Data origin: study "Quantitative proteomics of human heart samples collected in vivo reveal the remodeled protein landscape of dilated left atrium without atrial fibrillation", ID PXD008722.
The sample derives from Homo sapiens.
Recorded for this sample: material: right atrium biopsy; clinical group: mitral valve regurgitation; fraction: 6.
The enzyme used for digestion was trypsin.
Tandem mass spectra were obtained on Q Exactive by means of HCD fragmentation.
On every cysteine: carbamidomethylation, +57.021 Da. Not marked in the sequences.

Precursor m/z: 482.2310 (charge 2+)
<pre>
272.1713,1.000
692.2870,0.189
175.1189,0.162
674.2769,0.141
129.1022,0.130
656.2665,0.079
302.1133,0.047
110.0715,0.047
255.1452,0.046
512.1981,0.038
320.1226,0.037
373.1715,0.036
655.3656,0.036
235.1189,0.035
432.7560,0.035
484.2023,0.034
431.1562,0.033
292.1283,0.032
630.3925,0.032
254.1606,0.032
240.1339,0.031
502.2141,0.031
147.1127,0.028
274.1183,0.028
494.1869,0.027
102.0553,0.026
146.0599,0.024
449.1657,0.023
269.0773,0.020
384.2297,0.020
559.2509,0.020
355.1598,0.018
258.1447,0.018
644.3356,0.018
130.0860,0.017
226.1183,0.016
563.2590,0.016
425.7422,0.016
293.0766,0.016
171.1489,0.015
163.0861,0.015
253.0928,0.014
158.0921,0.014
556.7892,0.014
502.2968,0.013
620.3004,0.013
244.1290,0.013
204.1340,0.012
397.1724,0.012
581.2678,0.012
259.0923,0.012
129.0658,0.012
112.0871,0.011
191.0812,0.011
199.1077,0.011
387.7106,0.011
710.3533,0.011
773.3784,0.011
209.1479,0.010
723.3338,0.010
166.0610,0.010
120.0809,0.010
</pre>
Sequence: W[Trp->Kynurenin]EEKDPR
Est. probability: 0.90
Close rivals: none in contention
Mods: oxidation to kynurenine on W1
Chemical formula: C41H62N12O15
Mass error: +1.7 ppm
Explained intensity: 69%
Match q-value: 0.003
From protein: NADH dehydrogenase [ubiquinone] 1 alpha subcomplex subunit 8 (NDUFA8, P51970)
Residues: 48-54
Fragment matches:
y1 175.1189
y2 272.1713
y5 644.3356
y6 773.3784
b2 320.1226
b3 449.1657
b5 692.2870
y1-NH3 158.0921
y2-H2O 254.1606
y2-NH3 255.1452
b2-H2O 302.1133
b3-H2O 431.1562
b4-H2O 559.2509
b5-H2O 674.2769
a1 163.0861
a2 292.1283
int. EK-H2O 240.1339
int. KD 244.1290
int. EK 258.1447
int. EE 259.0923
int. EKD-H2O 355.1598
int. EKD 373.1715
int. EEKD 502.2141
Imm-E 102.0553
Imm-R-NH3 112.0871